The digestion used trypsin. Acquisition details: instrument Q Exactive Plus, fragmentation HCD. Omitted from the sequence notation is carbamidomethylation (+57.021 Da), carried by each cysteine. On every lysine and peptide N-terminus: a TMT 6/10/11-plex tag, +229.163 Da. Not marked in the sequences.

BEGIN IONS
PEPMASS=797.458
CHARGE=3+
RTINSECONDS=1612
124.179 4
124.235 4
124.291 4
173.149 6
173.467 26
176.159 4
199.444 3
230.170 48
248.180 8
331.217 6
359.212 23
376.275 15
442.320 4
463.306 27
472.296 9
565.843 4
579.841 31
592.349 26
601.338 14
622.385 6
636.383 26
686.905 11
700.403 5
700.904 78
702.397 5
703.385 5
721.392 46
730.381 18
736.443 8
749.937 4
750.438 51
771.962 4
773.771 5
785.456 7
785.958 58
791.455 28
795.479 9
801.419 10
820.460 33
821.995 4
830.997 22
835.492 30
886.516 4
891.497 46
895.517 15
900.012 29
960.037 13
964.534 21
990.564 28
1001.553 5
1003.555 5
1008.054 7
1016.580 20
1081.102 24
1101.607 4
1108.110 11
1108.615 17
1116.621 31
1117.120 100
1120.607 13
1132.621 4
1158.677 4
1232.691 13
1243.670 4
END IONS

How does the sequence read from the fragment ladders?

Converting the precursor at m/z 797.458 (3+) to neutral mass gives 2389.352 Da.

y-ion series, C-terminus onward, starting at 19.018 (water plus a proton):
y1 376.275: +357.257 = K(+229.16)
y2 463.306: +87.031 = S
y3 592.349: +129.043 = E
y4 721.392: +129.043 = E
y5 820.460: +99.068 = V
y6 891.497: +71.037 = A
y7 990.564: +99.067 = V
y9 1232.691: +242.127 = a gap that may be E + L/I (this step gives no order)
From the last y ion to the whole peptide (MH+): 1157.67 = an open gap

b series read N-terminus first; origin at a proton (1.007):
b1 359.212: +358.205 = E with the terminal +229.16
b2 472.296: +113.084 = L/I
b3 601.338: +129.042 = E
b4 730.381: +129.043 = E
b5 801.419: +71.038 = A
b6 1158.677: +357.258 = K(+229.16)

What the steps support is ELEEAK<242.127>VAVEESK; they leave the rest open. I and L are not distinguished.

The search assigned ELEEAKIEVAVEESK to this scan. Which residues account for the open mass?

IE weighs 242.127, for the gap of 242.127.
Peptide mass: 2389.356 Da (calculated).

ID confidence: very high
Assignments: 700.904 (b8^2+), 785.958 (b10^2+), 750.438 (b9^2+), 230.170 (intact tag), 721.392 (y4), 891.497 (y6), 820.460 (y5), 579.841 (b6^2+), 835.492 (b11^2+), 900.012 (b12^2+), 990.564 (y7), 791.455 (prec-18^3+), 463.306 (y2), 636.383 (b7^2+), 592.349 (y3), 359.212 (b1), 830.997 (y11^2+), 964.534 (b13^2+), 1016.580 (y14^2+), 730.381 (b4), 376.275 (y1), 895.517 (y12^2+), 601.338 (b3), 1232.691 (y9), 960.037 (y13^2+), 801.419 (b5), 472.296 (b2), 795.479 (y10^2+), 1008.054 (b14^2+), 331.217 (a1), 703.385 (y4-18), 1158.677 (b6), 886.516 (y12-18^2+), 821.995 (y11-18^2+), 1101.607 (y8-18)